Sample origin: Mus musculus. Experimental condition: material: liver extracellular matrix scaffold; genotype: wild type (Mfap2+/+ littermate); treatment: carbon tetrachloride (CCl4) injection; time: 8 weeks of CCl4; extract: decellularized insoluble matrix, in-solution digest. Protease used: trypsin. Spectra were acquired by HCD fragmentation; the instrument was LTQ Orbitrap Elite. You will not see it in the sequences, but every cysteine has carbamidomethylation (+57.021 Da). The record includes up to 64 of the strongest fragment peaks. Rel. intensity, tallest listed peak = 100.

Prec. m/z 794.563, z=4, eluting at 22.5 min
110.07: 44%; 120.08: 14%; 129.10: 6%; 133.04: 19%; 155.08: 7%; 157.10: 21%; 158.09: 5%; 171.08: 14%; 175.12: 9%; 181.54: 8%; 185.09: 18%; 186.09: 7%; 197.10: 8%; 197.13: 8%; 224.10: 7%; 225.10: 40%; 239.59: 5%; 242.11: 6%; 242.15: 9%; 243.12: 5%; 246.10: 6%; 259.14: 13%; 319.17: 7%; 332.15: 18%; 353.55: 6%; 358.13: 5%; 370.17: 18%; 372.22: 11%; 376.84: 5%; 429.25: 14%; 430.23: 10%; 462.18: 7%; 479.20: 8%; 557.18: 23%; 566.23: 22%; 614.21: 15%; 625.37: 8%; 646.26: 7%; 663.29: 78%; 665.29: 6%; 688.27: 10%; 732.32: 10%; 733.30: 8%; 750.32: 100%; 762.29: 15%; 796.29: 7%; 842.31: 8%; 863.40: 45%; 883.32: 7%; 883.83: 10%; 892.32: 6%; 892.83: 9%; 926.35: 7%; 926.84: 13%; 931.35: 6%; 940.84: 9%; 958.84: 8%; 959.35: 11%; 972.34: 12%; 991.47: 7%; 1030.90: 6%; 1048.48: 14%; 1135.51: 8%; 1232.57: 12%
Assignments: 110.07 is immonium H; 120.08 is immonium F; 133.04 is immonium C(cam); 157.10 is int. PS-CO; 158.09 is y1-NH3; 175.12 is y1; 185.09 is int. PS; 186.09 is int. GQ; 197.10 is a2; 224.10 is int. PSG-H2O; 225.10 is b2; 242.11 is int. PSG; 242.15 is int. QI; 319.17 is y3; 332.15 is y6++; 370.17 is int. PSGQ; 462.18 is y4-NH3; 479.20 is y4; 557.18 is b5; 566.23 is y5; 614.21 is b6; 646.26 is y6-NH3; 663.29 is y6; 688.27 is b12++; 732.32 is y7-H2O; 733.30 is y7-NH3; 750.32 is y7; 863.40 is y8; 883.32 is b15-H2O++; 883.83 is b15-H2O++ isotope; 892.32 is b15++; 892.83 is b15++ isotope; 972.34 is b16++; 991.47 is y9; 1048.48 is y10; 1135.51 is y11; 1232.57 is y12
Candidate: HSCGDGFCSRPNM[+15.9949]CTCPSGQISPSCGSR, 99%
Chemical formula: C121H191N43O46S6
Theoretical neutral mass: 3174.2253 Da
Bonds covered: 16 of 27
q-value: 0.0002
Species: Mus musculus
Neutral mass: 3174.223 Da
Stretches of unproven order: H1-S2, C3-D5, F7-N12, M13-T15, G26-S27